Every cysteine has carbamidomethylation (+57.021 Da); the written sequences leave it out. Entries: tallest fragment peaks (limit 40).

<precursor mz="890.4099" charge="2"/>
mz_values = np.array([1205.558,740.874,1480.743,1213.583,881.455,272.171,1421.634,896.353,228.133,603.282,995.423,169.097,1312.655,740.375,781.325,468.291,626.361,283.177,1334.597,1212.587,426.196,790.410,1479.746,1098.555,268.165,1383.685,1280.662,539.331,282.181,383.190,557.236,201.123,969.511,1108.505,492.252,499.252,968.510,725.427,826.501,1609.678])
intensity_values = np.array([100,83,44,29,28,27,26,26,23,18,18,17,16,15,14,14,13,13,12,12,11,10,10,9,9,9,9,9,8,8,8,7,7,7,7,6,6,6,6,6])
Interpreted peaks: 1205.558 (y10); 272.171 (y2); 1421.634 (y12); 896.353 (y7); 228.133 (b3); 603.282 (y10^2); 995.423 (y8); 781.325 (y6); 1334.597 (y11); 557.236 (b6-H2O); 1108.505 (y9); 492.252 (y4); 1609.678 (y14)
Leading candidate: GIGMSEPLVDCEGYPR, probability 90%
Elemental formula: C75H118N20O26S2; Calculated monoisotopic mass: 1778.7968 Da; Error: +4.8 ppm; Explained intensity: 41%; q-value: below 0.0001; Neutral mass: 1778.805 Da; Order not fixed by the main ion series: G1-I2, C11-E12, G13-Y14, P15-R16
Another precursor seems to contribute: LSVPAVDEDQVSAPVPR, charge 2, m/z 889.97; its peaks: 201.123 (b2); 468.291 (y4); 539.331 (y5); 626.361 (y6); 725.427 (y7); 968.510 (y9); 1212.587 (y11); 1479.746 (y14)

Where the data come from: The sample under study is from Cricetulus griseus. Sample details: strain: CHO-K1 (monoclonal antibody producing); material: cells; medium: SFM-II; treatment: temperature shift to 31 °C. Digest: trypsin. Note that the data were acquired on Orbitrap Eclipse with HCD fragmentation.